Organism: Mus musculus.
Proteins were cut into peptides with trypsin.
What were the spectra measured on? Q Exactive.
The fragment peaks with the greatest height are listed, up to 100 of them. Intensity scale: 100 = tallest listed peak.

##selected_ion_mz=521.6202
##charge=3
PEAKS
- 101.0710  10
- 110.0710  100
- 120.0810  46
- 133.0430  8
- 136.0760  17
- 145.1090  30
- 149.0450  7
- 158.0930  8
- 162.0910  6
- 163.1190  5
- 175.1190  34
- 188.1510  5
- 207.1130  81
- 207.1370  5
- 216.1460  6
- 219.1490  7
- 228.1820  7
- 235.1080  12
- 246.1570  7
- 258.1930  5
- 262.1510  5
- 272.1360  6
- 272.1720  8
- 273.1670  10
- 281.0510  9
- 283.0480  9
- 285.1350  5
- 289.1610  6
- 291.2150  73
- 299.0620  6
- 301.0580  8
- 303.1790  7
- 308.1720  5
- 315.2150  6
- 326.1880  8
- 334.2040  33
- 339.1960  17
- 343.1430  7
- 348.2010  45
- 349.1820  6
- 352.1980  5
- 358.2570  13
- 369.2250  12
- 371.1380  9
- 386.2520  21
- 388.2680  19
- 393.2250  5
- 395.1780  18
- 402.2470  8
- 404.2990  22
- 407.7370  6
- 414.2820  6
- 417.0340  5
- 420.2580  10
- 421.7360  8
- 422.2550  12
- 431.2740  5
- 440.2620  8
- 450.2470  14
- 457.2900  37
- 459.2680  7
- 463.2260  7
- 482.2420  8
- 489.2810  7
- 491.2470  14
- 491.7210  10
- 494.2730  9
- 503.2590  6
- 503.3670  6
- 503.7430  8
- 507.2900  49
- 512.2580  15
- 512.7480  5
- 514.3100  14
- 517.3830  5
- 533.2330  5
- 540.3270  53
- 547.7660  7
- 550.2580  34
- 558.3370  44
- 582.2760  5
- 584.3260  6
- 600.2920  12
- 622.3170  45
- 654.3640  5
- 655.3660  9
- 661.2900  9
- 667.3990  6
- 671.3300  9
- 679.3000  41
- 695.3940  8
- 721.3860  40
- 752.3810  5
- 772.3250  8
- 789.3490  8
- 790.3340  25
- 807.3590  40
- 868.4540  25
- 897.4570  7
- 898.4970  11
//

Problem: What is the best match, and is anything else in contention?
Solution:
1. [iTRAQ4plex]-AGIATHFVDSEK[iTRAQ4plex]: 0.99

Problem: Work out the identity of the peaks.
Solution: {"110.0710": "immonium H", "120.0810": "immonium F", "145.1090": "whole tag", "188.1510": "a1", "216.1460": "b1", "273.1670": "b2", "285.1350": "int. HF", "291.2150": "y1", "339.1960": "b6-H2O++", "348.2010": "b6++", "358.2570": "a3", "386.2520": "b3", "402.2470": "y2-H2O", "420.2580": "y2", "421.7360": "b7++", "457.2900": "b4", "489.2810": "y3-H2O", "503.2590": "y7++", "507.2900": "y3", "540.3270": "b5-H2O", "558.3370": "b5", "622.3170": "y4", "667.3990": "a6", "695.3940": "b6", "721.3860": "y5", "868.4540": "y6"}